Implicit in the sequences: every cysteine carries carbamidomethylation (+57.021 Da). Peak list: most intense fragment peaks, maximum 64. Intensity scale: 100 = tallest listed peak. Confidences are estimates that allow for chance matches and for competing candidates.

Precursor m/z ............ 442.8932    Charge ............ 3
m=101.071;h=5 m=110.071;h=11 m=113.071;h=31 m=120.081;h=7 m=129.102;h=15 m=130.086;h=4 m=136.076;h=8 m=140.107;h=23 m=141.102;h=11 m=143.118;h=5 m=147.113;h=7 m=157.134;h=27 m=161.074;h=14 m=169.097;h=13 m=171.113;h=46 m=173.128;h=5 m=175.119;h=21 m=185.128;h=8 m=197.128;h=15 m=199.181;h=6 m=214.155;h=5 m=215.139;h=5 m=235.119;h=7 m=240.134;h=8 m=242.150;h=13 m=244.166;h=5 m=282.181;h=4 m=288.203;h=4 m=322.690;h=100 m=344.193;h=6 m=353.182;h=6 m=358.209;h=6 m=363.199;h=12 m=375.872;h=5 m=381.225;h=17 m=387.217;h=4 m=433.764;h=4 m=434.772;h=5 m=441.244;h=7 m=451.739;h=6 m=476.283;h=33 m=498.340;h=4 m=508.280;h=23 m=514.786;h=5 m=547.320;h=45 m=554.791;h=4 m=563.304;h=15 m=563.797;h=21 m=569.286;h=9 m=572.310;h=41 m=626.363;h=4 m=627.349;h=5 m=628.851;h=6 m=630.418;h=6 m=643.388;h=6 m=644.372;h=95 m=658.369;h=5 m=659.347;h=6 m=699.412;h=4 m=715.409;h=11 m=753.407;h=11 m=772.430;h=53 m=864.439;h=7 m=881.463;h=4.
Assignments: 147.113 -> y(1), 381.225 -> y(3), 569.286 -> y(5), 753.407 -> y(6), 881.463 -> y(7), 129.102 -> y(1)-H2O, 130.086 -> y(1)-NH3, 864.439 -> y(7)-NH3, 161.074 -> a(2), 101.071 -> imm(Q), 110.071 -> imm(H)
Candidates, best first: {"GMGTVQK[Propionyl]GMPHK": "40%", "something else": "60%"}
Measured neutral mass: 1325.658 Da

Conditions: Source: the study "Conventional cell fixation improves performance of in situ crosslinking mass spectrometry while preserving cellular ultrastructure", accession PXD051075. Species listed for the study: Escherichia coli and Homo sapiens. Experimental condition: strain: A549; material: cells; treatment: 4% formaldehyde fixation; dose: 1 mM labeling reagent; time: 30 min labeling; medium: Ham's F-12K with 10% FBS. Digest: trypsin. Instrument used: Orbitrap Eclipse. Fragmentation used: HCD.